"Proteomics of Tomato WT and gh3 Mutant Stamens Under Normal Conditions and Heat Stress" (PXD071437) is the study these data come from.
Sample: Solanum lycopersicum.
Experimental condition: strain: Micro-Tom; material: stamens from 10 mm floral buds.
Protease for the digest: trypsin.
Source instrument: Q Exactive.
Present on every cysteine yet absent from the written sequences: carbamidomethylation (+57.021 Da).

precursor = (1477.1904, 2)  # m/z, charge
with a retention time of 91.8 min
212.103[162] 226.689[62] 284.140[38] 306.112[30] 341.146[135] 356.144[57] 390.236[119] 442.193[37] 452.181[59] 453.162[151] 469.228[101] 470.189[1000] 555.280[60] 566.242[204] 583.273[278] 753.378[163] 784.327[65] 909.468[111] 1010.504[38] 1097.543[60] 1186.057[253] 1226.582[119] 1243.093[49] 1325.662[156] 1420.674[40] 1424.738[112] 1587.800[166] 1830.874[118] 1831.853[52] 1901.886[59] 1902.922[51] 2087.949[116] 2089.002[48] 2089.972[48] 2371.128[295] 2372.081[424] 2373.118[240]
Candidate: NPEEIPWGEAGADYVVESTGVFTDKDK
Estimated probability: 99%
Mods: none; Elemental formula: C131H193N31O47; Theoretical neutral mass: 2952.3665 Da; Mass error: -0.1 ppm; Matched intensity: 76%; Bonds covered: 14 of 26; Protein: Glyceraldehyde-3-phosphate dehydrogenase (LOC101249641, A0A3Q7G9D1); Location: 83-109; Taxon: Solanum lycopersicum; Observed mass: 2952.366 Da
Peaks accounted for: 470.189 (b4); 2371.128 (y22); 583.273 (b5); 1186.057 (y22^2); 566.242 (b5-NH3); 1587.800 (y14); 753.378 (y6); 212.103 (b2); 1325.662 (y12); 453.162 (b4-NH3); 341.146 (b3); 390.236 (y3); 1226.582 (y11); 1830.874 (y17); 1424.738 (y13); 909.468 (y8); 469.228 (internal PEEI); 1097.543 (y10); 555.280 (a5); 452.181 (b4-H2O); 356.144 (internal PEE); 1010.504 (y9); 284.140 (internal PW); 442.193 (a4)